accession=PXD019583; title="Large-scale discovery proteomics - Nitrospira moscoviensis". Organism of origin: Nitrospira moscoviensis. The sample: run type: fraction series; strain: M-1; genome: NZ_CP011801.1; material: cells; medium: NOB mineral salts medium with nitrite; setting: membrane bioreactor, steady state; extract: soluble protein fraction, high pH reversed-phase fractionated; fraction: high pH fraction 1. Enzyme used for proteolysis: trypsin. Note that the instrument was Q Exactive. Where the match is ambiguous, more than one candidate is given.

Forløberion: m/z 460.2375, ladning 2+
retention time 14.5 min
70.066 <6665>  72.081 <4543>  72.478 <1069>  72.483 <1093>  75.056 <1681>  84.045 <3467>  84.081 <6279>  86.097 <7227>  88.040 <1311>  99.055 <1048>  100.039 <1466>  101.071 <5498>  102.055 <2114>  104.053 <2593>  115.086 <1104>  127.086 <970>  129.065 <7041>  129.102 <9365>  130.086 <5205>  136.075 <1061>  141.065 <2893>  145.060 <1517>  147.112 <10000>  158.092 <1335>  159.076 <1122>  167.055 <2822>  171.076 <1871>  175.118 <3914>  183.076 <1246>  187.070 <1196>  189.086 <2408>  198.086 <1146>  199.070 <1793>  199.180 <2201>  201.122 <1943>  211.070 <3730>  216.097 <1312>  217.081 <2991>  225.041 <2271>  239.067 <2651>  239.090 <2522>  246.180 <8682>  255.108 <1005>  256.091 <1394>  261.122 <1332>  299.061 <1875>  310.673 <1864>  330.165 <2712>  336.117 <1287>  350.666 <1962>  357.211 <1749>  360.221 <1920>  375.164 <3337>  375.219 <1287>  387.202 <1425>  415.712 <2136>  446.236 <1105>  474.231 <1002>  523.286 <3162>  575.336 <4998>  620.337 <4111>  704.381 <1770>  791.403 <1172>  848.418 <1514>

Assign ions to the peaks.
147.112 (y1 +K), 246.180 (y2 +V), 375.219 (y3 +E), 575.336 (y5 +SL), 704.381 (y6 +E), 791.403 (y7 +S), 129.065 (b2 +AG), 216.097 (b3 +S), 129.102 (y1-H2O), 130.086 (y1-NH3), 357.211 (y3-H2O), 387.202 (y7-H2O++), 415.712 (y8-H2O++), 198.086 (b3-H2O), 101.071 (a2), 330.165 (int ESL), 72.081 (Imm-V), 84.045 (Imm-E-H2O), 84.081 (Imm-K-NH3), 86.097 (Imm-L/I), 102.055 (Imm-E)

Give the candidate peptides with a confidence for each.
AGSESLEVK (almost certain)

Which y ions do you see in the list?
y1, y2, y3, y5, y6 and y7.

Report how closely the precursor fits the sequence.
Since the calculated m/z is 460.2402, the error works out to -5.8 ppm.

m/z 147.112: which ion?
The peak at m/z 147.112 is y1: the last residue (K), charge 1+.

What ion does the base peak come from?
Identity of m/z 147.112: y1 - the last residue (K), charge 1+.